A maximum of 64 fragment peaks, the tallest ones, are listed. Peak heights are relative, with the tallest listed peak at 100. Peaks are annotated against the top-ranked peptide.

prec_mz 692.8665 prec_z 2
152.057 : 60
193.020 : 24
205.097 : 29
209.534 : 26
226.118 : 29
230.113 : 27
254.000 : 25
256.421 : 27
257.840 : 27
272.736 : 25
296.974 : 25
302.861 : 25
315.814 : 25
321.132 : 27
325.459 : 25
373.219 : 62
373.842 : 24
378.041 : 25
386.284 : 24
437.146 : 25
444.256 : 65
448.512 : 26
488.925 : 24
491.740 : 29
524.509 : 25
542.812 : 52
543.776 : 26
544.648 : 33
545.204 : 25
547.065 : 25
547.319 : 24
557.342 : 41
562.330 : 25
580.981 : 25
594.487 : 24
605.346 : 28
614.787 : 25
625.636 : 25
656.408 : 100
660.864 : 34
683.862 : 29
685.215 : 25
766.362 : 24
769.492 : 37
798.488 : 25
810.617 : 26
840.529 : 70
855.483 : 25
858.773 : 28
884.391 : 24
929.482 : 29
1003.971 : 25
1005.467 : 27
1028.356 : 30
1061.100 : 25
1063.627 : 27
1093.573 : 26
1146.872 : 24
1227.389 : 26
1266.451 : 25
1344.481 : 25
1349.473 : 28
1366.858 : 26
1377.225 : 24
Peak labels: 373.219 (y3 +PTR), 444.256 (y4 +A), 557.342 (y5 +L), 656.408 (y6 +V), 769.492 (y7 +L), 840.529 (y8 +A), 542.812 (y10²⁺ +PM[+15.9949]), 545.204 (b6), 660.864 (prec-CH4SO²⁺), 683.862 (prec-H2O²⁺)
Best match: AGDGPM[+15.9949]ALVLAPTR, probability 99%
Precursor error: +0.3 ppm; Intensity explained: 26%; Cleavages seen: 7 of 13; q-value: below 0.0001; Source protein: RNA helicase (CHLRE_03g158750v5, A0A2K3DW82); Order taken from the database: A1-G4, P5-M6, P12-R14

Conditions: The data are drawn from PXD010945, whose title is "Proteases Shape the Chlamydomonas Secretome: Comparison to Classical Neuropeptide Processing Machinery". The analysed material came from Chlamydomonas reinhardtii. Experimental condition: material: soluble secretome of mating gametes; extract: SDS-PAGE gel slice, tryptic digest. The proteins were cleaved with trypsin. Instrument = Orbitrap Fusion.